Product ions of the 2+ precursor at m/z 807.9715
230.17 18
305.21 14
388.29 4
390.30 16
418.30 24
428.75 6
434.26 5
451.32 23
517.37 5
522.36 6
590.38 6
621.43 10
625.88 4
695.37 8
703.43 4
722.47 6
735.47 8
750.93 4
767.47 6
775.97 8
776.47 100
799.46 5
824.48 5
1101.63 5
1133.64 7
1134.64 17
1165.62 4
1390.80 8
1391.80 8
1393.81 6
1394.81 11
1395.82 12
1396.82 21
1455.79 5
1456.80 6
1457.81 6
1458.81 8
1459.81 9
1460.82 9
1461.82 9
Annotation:
y1 +K[TMTpro]: 451.32
y3 +GL: 621.43
y4 +N: 735.47
b1 +[TMTpro]-I: 418.30
a1: 390.30
parent-64(2+): 775.97
parent-17(2+): 799.46
cleaved tag: 305.21
Peptide call: [TMTpro]-IM[Oxidation]ESVNGLK[TMTpro] 80%; [TMTpro]-LC[Carbamidomethyl]DVTTGLK[TMTpro] 20%
More than one peptide fits the precursor and some of the fragments.
Measured neutral mass: 1613.928 Da

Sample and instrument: Sample origin: Homo sapiens. Recorded for this sample: strain: GSC456; material: glioblastoma stem cells; health: glioblastoma; fraction: 04. The digesting enzyme was trypsin. MS2 spectra: HCD, acquired on Orbitrap Fusion Lumos.